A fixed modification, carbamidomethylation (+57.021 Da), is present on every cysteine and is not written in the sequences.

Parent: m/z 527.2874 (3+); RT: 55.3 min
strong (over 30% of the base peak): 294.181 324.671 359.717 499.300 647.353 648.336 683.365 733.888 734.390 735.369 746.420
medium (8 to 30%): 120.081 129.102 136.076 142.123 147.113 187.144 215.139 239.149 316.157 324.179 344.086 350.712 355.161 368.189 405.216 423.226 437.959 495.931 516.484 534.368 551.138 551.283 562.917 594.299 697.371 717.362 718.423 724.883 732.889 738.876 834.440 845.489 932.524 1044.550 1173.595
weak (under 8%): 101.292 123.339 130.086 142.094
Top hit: LTFREVVSPQEFK
Confidence: firm, 99%
Alternative assignments: none
Molecular formula: C73H114N18O21
Calculated monoisotopic mass: 1578.8406 Da
Matched intensity: 73%
Bonds covered: 10 of 12
Protein match: Neural cell adhesion molecule 2 (NCAM2, O15394)
Residues: 115-127
Organism: Homo sapiens
Residues the ladder does not order: F3-E5
Peak assignments: 120.081: F immonium, 129.102: y1-H2O, 130.086: y1-NH3, 147.113: y1, 187.144: a2, 215.139: b2, 294.181: y2, 316.157: y5-NH3 2+, 324.179: b5 2+, 324.671: y5 2+, 355.161: PQE internal, 368.189: y6 2+, 405.216: y3-H2O, 423.226: y3, 551.283: y4, 647.353: b5, 648.336: y5, 683.365: y11 2+, 718.423: a6, 724.883: y12-H2O 2+, 733.888: y12 2+, 734.390: y12 2+ iso1, 735.369: y6, 746.420: b6, 834.440: y7, 845.489: b7, 932.524: b8, 1044.550: y9-H2O

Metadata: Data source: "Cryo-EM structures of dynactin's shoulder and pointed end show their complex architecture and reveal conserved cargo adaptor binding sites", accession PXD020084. The biological source of the sample is Homo sapiens. The sample: run type: fraction series; material: purified dynactin complex from brain; treatment: BS3 crosslinking; dose: 1.5 mM BS3; time: 2 hours crosslinking at 4 °C; extract: strong cation exchange crosslink enrichment; fraction: SCX fractions 16-17. Digested with trypsin. MS used: Orbitrap Fusion Lumos.